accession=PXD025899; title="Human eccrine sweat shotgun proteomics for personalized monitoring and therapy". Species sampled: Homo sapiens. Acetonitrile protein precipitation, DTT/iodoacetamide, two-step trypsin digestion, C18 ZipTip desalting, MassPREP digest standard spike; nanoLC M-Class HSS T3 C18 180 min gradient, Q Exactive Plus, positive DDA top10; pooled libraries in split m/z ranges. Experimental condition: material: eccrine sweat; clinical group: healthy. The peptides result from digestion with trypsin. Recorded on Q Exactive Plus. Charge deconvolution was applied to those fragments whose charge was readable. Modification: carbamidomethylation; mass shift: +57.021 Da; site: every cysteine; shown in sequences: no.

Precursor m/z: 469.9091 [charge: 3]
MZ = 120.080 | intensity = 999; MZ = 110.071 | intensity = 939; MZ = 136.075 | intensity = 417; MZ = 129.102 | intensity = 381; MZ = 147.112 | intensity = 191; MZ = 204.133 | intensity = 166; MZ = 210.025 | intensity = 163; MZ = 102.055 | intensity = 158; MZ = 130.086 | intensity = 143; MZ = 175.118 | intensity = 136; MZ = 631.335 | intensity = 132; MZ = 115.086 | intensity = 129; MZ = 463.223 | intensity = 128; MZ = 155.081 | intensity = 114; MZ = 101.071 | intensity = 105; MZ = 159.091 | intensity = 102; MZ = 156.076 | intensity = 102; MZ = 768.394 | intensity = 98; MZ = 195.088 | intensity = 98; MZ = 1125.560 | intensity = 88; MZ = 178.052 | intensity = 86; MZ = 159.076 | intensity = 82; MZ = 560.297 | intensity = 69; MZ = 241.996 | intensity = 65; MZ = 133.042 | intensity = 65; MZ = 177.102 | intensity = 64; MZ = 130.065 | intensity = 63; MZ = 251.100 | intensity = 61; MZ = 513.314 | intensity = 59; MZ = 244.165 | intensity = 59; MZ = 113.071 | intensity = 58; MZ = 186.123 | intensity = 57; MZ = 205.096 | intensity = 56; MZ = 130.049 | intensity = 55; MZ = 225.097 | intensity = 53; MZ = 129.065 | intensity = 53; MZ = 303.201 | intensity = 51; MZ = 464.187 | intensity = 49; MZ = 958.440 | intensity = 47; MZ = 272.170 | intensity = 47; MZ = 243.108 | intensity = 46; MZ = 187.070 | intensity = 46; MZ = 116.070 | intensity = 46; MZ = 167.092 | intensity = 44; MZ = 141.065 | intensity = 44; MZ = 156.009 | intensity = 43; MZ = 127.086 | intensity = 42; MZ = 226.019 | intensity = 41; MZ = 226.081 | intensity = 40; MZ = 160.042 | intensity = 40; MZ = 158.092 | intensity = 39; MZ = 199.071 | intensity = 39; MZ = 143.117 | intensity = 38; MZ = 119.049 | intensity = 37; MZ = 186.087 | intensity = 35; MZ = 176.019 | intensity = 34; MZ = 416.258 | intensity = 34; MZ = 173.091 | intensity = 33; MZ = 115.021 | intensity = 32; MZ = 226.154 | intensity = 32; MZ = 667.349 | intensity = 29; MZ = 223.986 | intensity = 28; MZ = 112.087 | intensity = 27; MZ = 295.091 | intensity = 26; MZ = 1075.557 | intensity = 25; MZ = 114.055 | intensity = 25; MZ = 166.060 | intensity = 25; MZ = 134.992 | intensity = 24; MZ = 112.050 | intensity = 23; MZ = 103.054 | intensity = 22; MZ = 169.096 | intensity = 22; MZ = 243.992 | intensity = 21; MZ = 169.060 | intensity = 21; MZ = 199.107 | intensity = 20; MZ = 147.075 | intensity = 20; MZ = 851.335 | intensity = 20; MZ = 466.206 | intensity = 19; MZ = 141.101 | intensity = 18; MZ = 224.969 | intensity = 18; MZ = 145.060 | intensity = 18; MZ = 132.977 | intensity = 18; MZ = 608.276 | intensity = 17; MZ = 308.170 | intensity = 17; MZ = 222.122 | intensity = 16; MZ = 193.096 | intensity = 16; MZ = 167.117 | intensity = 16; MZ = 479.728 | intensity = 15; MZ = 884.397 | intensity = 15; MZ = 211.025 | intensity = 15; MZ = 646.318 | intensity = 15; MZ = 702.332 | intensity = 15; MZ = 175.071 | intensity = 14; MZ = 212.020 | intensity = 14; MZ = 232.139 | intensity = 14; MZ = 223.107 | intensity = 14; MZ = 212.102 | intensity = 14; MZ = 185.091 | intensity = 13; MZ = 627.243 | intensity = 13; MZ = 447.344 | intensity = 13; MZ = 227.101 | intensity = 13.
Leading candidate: FGQGIHHAAGQ[Deamidated]VGK (fairly high)
Calculated monoisotopic mass: 1406.7055 Da | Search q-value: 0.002 | Taxon: Homo sapiens | Stretches of unproven order: F1-G2, G4-H6, A9-Q11
Interpreted peaks: 101.071: imm. Q | 110.071: imm. H | 120.080: imm. F | 129.102: y1-H2O | 130.086: y1-NH3 | 147.112: y1 | 177.102: a2 | 186.123: y2-H2O | 204.133: y2 | 205.096: b2 | 243.108: internal-GQG | 303.201: y3 | 308.170: internal-GIH | 479.728: b10-H2O 2+ | 560.297: y6 | 631.335: y7 | 768.394: y8 | 1075.557: y11